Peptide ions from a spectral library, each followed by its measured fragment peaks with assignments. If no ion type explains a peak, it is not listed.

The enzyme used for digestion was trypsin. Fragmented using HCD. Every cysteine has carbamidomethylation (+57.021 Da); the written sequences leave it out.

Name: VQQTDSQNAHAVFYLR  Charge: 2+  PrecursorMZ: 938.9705
175.120   757 y1
211.107   308 b2-NH3
228.135   909 b2
230.115   263 QT internal
288.203   194 y2
451.266   467 y3
598.337   999 y4
697.404   496 y5
752.370   224 y13-H2O++
768.442   834 y6
816.899   380 y14-NH3++
825.399   302 y14++
880.930   287 y15-NH3++
905.499   700 y7
930.460   320 parent-NH3++
976.548   518 y8
1090.582   467 y9
1218.640   347 y10
1305.681   890 y11
1521.741   541 y13
1522.751   668 y13 iso1
1632.783   324 y14-NH3
1649.789   247 y14
Confidence in the match: 99%

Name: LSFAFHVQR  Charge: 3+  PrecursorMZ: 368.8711
86.097   999 immonium L/I
110.072   202 immonium H
120.081   517 immonium F
173.129   95 a2
175.119   183 y1
191.118   100 FA-CO internal
201.124   55 b2
207.113   420 SF-CO internal
209.140   28 HV-CO internal
219.113   41 FA internal
235.108   174 SF internal
237.135   45 HV internal
270.156   231 y4++
285.135   57 FH internal
303.178   88 y2
306.143   62 SFA internal
343.691   78 y5++
356.171   59 AFH internal
379.209   74 y6++
402.246   293 y3
452.744   44 y7++
496.260   36 y8++
539.305   239 y4
686.374   168 y5
757.411   173 y6
Confidence in the match: 99%

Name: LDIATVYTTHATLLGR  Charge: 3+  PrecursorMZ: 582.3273
136.076   700 immonium Y
175.119   554 y1
187.144   318 TL-CO internal
201.124   999 a2
215.139   272 TL internal
229.119   849 b2
342.203   191 b3
384.231   277 y7++
434.755   212 y8++
485.279   270 y9++
559.358   376 y5
566.809   459 y10++
567.312   477 y10++ iso1
616.349   253 y11++
630.395   780 y6
666.869   298 y12++
767.453   654 y7
868.500   564 y8
969.552   701 y9
1132.612   838 y10
Confidence in the match: 99%

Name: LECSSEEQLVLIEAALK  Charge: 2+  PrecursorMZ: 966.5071
133.043   563 immonium C(cam)
147.113   486 y1
215.140   549 a2
243.134   625 b2
260.197   343 y2
331.236   197 y3
402.269   418 y4
403.164   406 b3
531.314   826 y5
644.399   531 y6
757.483   999 y7
856.557   621 y8
969.635   436 y9
1097.696   308 y10
1226.748   383 y11
1355.788   294 y12
1442.803   276 y13
1529.832   249 y14
Confidence in the match: 99%